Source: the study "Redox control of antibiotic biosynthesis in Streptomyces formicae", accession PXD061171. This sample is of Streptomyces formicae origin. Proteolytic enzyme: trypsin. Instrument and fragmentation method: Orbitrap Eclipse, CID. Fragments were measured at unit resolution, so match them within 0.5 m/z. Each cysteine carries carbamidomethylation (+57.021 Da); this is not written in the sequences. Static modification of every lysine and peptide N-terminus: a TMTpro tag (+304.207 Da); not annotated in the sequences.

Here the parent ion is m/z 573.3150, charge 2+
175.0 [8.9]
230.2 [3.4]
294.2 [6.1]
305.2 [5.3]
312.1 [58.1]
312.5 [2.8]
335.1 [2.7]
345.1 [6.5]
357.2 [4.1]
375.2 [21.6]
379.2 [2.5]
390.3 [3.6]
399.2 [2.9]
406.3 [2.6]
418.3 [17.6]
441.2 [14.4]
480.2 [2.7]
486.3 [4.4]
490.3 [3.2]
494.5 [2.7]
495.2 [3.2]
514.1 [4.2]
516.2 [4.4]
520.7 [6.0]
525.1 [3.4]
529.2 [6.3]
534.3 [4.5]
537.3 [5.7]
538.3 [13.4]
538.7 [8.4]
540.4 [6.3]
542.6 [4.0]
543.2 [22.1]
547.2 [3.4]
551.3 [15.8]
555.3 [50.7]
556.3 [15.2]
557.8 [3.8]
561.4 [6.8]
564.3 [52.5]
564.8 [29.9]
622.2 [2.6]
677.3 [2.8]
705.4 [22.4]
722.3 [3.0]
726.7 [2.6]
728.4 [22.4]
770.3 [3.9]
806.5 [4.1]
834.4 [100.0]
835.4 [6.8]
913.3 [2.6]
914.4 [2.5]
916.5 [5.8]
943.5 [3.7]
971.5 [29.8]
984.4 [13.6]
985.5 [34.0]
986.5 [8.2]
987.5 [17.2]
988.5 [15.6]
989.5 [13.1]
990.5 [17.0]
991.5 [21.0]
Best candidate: IGTEEHR
Probability correct: 95%
Formula: C42[13C]7H81N13[15N]2O16 | Error: -0.6 ppm | Bond coverage: 4 of 6 | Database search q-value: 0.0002 | Measured neutral mass: 1144.615 Da | Order taken from the database: G2-E4
Peak annotations: 175.0 y1, 294.2 y2-H2O, 312.1 y2, 390.3 a1, 418.3 b1, 441.2 y3, 564.3 parent-H2O^2, 705.4 b4, 728.4 y6, 806.5 a5, 834.4 b5, 835.4 b5 13C, 943.5 a6, 971.5 b6